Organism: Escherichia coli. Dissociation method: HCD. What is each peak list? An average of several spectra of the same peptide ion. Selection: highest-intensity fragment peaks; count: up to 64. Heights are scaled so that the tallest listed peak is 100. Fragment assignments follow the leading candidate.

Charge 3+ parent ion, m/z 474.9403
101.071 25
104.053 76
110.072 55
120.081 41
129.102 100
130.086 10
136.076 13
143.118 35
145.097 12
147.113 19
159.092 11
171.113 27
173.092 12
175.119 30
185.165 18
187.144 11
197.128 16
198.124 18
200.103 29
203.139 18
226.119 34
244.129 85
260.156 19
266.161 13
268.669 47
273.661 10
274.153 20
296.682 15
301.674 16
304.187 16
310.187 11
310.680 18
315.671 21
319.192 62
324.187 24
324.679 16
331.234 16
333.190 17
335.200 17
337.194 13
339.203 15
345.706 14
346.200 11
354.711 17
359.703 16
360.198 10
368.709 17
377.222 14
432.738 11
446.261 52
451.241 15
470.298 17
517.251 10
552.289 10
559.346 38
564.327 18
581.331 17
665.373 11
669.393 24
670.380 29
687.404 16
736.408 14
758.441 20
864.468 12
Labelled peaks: 101.071 -> Q immonium | 110.072 -> H immonium | 203.139 -> y2 | 266.161 -> b2 | 273.661 -> b5-H2O(2+) | 274.153 -> b5-NH3(2+) | 324.187 -> b6-H2O(2+) | 324.679 -> b6-NH3(2+) | 331.234 -> y3 | 333.190 -> b6(2+) | 337.194 -> b3 | 359.703 -> b7-H2O(2+) | 360.198 -> b7-NH3(2+) | 368.709 -> b7(2+) | 432.738 -> b8(2+) | 446.261 -> y4 | 451.241 -> b4 | 470.298 -> IN[Deamidated]KL internal | 559.346 -> y5 | 564.327 -> b5 | 665.373 -> b6 | 670.380 -> y6-NH3 | 687.404 -> y6 | 736.408 -> b7 | 758.441 -> y7 | 864.468 -> b8
Best match: HKANLTAQIN[Deamidated]KLA
Posterior probability: 0.99
Modified residues: deamidation on N10 | Intensity explained: 35% | Bonds covered: 10 of 12 | Protein's organism: Escherichia coli | Order not fixed by the main ion series: H1-K2, L12-A13